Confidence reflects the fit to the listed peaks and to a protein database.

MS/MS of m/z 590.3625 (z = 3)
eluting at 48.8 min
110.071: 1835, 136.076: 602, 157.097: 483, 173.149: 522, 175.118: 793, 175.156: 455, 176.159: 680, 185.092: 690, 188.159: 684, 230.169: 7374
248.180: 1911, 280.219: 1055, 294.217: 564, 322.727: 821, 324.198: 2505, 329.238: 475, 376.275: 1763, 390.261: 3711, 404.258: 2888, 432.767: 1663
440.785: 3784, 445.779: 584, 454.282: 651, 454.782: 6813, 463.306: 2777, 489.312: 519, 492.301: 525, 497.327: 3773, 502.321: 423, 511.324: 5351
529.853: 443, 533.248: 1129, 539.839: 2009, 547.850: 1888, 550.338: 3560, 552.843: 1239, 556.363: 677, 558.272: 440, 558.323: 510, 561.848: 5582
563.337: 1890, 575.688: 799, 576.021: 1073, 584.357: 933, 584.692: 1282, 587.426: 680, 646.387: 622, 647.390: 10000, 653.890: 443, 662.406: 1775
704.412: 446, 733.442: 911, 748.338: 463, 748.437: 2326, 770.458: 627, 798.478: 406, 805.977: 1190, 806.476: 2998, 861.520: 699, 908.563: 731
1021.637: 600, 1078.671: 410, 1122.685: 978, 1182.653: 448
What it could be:
#1 [TMT6plex]-K[TMT6plex]GYTLTPSSK[TMT6plex]: 99%
PTMs: a TMT 6/10/11-plex tag on the N-terminus, a TMT 6/10/11-plex tag on K1 and a TMT 6/10/11-plex tag on K10 | Molecular formula: C72[13C]12H140N15[15N]3O22 | Monoisotopic mass: 1768.0703 Da | Precursor mass error: -2.6 ppm | Explained intensity: 59% | Bonds covered: 9 of 9 | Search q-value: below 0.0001 | Source protein: Rap guanine nucleotide exchange factor (GEF) 6 (Rapgef6, Q5NCJ1) | Protein positions: 1256-1265 | Measured neutral mass: 1768.066 Da
What each peak is:
mz,ion
376.275,y1
463.306,y2
550.338,y3
647.390,y4
324.198,y4^2
748.437,y5
861.520,y6
1182.653,y9
587.426,b1
294.217,b1^2
322.727,b2^2
404.258,b3^2
908.563,b4
454.782,b4^2
1021.637,b5
511.324,b5^2
1122.685,b6
561.848,b6^2
653.890,b8^2
445.779,b4-18^2
502.321,b5-18^2
552.843,b6-18^2
584.357,p-18^3
584.692,p-17^3
157.097,internal PS-28
185.092,internal PS
136.076,imm Y
230.169,tag ion

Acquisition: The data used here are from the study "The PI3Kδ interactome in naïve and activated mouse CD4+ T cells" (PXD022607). The biological material was derived from Mus musculus. Sample details: material: CD4+ T cell blasts; extract: streptavidin affinity purification; mixed: p110δ-AviTag vs control pull-down, unstimulated vs TCR-stimulated. Proteins were subjected to digestion with trypsin. The instrument in this experiment was Q Exactive Plus; ions were fragmented by HCD.